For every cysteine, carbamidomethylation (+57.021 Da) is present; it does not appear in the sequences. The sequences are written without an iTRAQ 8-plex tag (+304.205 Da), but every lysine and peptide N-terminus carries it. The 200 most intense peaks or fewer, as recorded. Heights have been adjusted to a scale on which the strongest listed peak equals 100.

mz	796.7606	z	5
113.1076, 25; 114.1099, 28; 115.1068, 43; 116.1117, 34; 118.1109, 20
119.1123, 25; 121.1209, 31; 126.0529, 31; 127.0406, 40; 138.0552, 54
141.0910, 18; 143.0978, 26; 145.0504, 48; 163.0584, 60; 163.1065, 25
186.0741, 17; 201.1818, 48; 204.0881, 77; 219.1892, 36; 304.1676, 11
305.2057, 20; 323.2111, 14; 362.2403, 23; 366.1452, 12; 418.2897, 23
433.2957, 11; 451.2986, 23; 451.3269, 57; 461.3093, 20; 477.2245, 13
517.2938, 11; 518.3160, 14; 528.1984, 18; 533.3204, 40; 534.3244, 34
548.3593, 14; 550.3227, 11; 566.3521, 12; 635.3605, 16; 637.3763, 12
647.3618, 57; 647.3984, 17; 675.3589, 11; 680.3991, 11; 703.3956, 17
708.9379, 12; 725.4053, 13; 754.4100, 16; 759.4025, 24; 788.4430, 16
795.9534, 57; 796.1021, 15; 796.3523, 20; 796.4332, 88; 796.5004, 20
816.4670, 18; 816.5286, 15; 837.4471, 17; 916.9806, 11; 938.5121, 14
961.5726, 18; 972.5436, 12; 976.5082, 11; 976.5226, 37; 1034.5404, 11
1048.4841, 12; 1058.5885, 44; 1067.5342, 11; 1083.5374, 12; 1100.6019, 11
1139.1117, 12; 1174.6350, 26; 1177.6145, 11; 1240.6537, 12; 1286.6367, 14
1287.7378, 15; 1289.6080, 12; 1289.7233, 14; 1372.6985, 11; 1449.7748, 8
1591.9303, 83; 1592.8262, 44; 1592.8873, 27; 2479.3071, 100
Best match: GVGEPLN[+1702.5813]ETVCIHDK picked at isotope +1
Confidence: 90%
Modified residues: an N-glycan of composition HexNAc2Hex8 on N7
Theoretical neutral mass: 3977.7905 Da
Share of listed intensity explained: 35%
Backbone bonds with an ion: 9 of 14
Residues the ladder does not order: P5-E8, T9-V10, C11-I12
Fragment matches: y1 (451.3269), y2 (566.3521), y3 (703.3956), y5 (976.5226), b1 (362.2403), b2 (461.3093), b3 (518.3160), b4 (647.3618), b8 (1100.6019), oxonium HexNAc fragment (138.0552), oxonium HexNAc-H2O (186.0741), oxonium HexNAc (204.0881), oxonium HexHexNAc (366.1452), oxonium Hex2HexNAc (528.1984), Y0+++ (759.4025), Y1 (2479.3071), reporter (113.1076), reporter (114.1099), reporter (115.1068), reporter (116.1117), reporter (118.1109), reporter (119.1123), reporter (121.1209)

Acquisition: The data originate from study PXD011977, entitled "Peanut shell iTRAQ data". Species: Arachis hypogaea. Digestion was done with trypsin. Instrument: TripleTOF 5600.